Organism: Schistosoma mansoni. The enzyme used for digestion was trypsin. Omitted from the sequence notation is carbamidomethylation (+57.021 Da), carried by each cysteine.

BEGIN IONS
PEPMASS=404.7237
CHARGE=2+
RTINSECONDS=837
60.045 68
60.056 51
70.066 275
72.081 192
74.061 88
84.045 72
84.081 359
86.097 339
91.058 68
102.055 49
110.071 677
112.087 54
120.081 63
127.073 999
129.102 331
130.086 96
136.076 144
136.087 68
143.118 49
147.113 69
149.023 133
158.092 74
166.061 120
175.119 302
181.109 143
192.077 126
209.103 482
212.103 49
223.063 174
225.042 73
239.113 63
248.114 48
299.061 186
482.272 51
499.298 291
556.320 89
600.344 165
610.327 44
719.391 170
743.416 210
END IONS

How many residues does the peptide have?
Residues: 7.

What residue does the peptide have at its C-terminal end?
That is arginine (R).

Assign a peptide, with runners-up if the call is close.
  AHTPNLR (confidence 98%)

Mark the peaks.
70.066  imm(P)
74.061  imm(T)
86.097  imm(L/I)
110.071  imm(H)
112.087  imm(R-NH3)
158.092  y1-NH3
175.119  y1
181.109  a2
209.103  b2
212.103  PN internal
239.113  HT internal
482.272  y4-NH3
499.298  y4
600.344  y5
719.391  y6-H2O

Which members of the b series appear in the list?
b2.

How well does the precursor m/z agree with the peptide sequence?
Using the theoretical m/z of 404.7248, one obtains an error of -2.8 ppm.